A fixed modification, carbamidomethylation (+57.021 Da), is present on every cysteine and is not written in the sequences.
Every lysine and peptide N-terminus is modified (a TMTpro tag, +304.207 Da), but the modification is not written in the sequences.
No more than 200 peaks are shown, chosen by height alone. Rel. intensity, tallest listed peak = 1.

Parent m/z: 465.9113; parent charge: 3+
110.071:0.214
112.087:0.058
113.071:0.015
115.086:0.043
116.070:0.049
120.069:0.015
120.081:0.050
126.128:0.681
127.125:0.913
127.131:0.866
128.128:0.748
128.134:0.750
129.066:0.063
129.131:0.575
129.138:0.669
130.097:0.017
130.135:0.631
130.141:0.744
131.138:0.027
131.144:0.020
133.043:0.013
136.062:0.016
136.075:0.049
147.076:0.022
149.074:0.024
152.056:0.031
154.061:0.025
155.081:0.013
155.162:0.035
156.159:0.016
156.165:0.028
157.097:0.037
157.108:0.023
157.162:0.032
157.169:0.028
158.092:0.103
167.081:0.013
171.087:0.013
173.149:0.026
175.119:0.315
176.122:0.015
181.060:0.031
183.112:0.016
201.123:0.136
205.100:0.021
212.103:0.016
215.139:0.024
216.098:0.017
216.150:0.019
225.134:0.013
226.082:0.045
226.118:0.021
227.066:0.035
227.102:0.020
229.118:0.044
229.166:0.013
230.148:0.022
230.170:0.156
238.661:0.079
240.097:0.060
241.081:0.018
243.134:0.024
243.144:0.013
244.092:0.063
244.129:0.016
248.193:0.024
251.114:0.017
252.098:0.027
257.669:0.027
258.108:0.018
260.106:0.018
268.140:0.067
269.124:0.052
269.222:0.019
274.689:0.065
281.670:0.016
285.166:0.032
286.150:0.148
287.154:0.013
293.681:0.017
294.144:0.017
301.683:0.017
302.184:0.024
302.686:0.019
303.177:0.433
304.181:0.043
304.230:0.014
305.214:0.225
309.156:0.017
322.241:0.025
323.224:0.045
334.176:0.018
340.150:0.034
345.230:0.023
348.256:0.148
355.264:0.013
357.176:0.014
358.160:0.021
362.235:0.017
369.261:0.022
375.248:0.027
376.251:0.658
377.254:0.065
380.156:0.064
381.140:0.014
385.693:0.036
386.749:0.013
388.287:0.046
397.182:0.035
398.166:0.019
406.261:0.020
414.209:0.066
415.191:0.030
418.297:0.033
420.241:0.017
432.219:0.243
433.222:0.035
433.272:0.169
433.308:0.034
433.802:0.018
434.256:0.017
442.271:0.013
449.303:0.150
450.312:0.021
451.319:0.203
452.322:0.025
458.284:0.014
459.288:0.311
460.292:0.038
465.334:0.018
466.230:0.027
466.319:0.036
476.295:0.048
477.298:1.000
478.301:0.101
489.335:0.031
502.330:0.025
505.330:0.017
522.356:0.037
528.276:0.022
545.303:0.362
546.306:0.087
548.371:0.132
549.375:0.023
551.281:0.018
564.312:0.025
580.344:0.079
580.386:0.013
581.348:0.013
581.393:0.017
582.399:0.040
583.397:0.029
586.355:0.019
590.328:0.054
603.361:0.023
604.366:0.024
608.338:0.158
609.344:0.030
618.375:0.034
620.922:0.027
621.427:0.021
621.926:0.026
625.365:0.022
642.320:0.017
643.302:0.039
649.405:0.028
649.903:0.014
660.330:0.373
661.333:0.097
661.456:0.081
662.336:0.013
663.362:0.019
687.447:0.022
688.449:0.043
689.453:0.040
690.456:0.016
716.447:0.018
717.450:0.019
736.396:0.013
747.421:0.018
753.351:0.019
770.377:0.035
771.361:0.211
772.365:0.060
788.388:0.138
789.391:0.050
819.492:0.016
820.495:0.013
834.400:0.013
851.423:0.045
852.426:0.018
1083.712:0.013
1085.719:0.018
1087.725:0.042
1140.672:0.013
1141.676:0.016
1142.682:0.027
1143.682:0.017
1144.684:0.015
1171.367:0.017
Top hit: ATMQDLEQR, almost certain
Modifications: only the fixed ones
Elemental formula: C51[13C]7H99N15[15N]2O20S
Monoisotopic mass: 1394.7149 Da
Explained intensity: 76%
Bond coverage: 8 of 8
Source protein: Dystrophin (DMD, P11532)
Protein positions: 2515-2523
Precursor neutral mass: 1394.712 Da
Peak labels:
477.298  b2
127.125  reporter ion
127.131  reporter ion
128.134  reporter ion
128.128  reporter ion
130.141  reporter ion
126.128  reporter ion
129.138  reporter ion
376.251  b1
130.135  reporter ion
129.131  reporter ion
303.177  y2
660.330  y5
545.303  y4
175.119  y1
459.288  b2-H2O
432.219  y3
305.214  tag ion
771.361  y6-NH3
608.338  b3
449.303  a2
286.150  y2-NH3
348.256  a1
788.388  y6
201.123  int(DL-CO)
158.092  y1-NH3
478.301  b2+i
661.333  y5+i
546.306  y4+i
580.344  a3
414.209  y3-H2O
377.254  b1+i
244.092  int(QD)
240.097  int(EQ-H2O)
772.365  y6-NH3+i
112.087  imm R-NH3
590.328  b3-H2O
789.391  y6+i
851.423  b5
229.118  int(DL)
304.181  y2+i
643.302  y5-NH3
460.292  b2-H2O+i
385.693  y6-H2O(2+)
770.377  y6-H2O
433.222  y3+i
340.150  int(DLE-H2O)
285.166  y2-H2O
415.191  y3-NH3
609.344  b3+i
131.138  reporter ion
215.139  int(LE-CO)
243.134  int(LE)
157.108  y1-H2O
528.276  y4-NH3
358.160  int(DLE)
131.144  reporter ion
260.106  int(MQ)
258.108  int(EQ)
852.426  b5+i
216.098  int(QD-CO)
642.320  y5-H2O
176.122  y1+i
357.176  int(QDL)
662.336  y5+2i
834.400  b5-NH3
581.348  a3+i
736.396  b4
287.154  y2-NH3+i

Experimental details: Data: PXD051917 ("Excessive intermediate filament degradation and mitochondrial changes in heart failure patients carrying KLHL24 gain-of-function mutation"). The specimen is from Homo sapiens. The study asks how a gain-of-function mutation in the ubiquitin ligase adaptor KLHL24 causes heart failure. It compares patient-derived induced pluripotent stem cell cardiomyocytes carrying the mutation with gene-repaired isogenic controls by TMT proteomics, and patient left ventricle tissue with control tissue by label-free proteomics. Peptides were generated by digestion with trypsin. Spectra were recorded on Orbitrap Exploris 480 using HCD fragmentation.